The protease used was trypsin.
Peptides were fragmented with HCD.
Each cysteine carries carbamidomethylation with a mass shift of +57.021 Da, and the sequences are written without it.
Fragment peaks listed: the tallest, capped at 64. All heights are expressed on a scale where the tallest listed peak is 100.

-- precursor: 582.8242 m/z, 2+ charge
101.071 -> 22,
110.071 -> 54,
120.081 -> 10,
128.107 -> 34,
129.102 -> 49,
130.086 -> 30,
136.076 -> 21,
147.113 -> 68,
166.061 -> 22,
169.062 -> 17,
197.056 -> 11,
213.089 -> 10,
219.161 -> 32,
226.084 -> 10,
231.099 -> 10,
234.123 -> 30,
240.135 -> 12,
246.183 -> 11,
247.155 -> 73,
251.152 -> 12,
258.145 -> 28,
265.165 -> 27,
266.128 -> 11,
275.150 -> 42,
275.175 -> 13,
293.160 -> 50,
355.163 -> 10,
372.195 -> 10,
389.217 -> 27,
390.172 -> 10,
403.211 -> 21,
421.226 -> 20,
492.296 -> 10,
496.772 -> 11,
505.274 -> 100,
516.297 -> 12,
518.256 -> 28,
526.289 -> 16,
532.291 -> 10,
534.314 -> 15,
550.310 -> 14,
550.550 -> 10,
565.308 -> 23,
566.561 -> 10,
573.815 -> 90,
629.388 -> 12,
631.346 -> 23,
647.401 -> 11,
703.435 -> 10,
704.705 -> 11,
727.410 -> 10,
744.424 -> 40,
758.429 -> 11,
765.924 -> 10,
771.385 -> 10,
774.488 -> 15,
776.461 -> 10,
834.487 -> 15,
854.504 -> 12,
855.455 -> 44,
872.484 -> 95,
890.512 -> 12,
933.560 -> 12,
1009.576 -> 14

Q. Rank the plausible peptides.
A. [+42.0106]-LHQLLENQK
Probability correct: 0.99

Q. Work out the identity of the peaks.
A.
immonium Q 101.071
immonium H 110.071
a1 128.107
y1-H2O 129.102
y1-NH3 130.086
y1 147.113
y2-NH3 258.145
a2 265.165
b2-H2O 275.150
y2 275.175
b2 293.160
y3-NH3 372.195
y3 389.217
b3-H2O 403.211
b3 421.226
int HQLL 492.296
y8++ 505.274
b4-H2O 516.297
y4 518.256
b4 534.314
parent-H2O++ 573.815
b5-H2O 629.388
y5 631.346
y6-NH3 727.410
y6 744.424
b6-H2O 758.429
y7-NH3 855.455
y7 872.484

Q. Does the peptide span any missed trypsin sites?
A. No missed sites.

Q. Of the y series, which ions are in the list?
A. y1, y2, y3, y4, y5, y6, y7 and y8.

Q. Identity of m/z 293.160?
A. m/z 293.160 is identified as b2, representing the first 2 residues (LH), charge 1+.

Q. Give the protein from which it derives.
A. Uveal autoantigen with coiled-coil domains and ankyrin repeats (UACA, Q9BZF9), residues 1152 to 1160.